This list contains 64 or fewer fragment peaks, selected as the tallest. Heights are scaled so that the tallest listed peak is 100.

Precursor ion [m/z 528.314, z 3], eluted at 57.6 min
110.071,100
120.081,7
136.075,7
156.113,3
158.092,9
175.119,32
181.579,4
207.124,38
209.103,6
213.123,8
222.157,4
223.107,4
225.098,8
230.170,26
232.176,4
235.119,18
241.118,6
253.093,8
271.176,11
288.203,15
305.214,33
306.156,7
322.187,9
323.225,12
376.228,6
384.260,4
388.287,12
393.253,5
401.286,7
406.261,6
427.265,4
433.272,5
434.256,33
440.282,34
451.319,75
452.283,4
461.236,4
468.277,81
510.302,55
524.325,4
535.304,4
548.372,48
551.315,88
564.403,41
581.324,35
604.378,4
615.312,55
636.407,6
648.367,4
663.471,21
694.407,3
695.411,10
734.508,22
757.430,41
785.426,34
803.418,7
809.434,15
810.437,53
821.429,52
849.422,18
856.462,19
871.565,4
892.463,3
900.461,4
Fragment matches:
451.32,y1 +K(tmtpro)
564.40,y2 +L
663.47,y3 +V
734.51,y4 +A
871.57,y5 +H
468.28,b1 +(tmtpro)-Y
615.31,b2 +M(ox)
849.42,b4 +PH
551.32,b2-CH4SO
648.37,b3-CH4SO
785.43,b4-CH4SO
856.46,b5-CH4SO
440.28,a1
821.43,a4
306.16,PHA internal
110.07,H immonium
136.08,Y immonium
305.21,whole tag
Proposed peptide: (tmtpro)-YM(ox)PHAVLK(tmtpro)
Confidence: very strong
Other candidates: none found
Modified residues: a TMTpro tag on the N-terminus, oxidation on M2 and a TMTpro tag on K8
Cleavages seen: 7 of 7
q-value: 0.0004
Source protein: Pre-mRNA-processing-splicing factor 8 (Prpf8, Q99PV0)
Residues: 94-101
Taxon: Mus musculus
Order not fixed by the main ion series: none

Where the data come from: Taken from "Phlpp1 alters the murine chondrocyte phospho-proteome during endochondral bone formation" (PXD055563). The sample comes from Mus musculus. enzyme=trypsin. Tandem mass spectra were obtained on Orbitrap Fusion Lumos.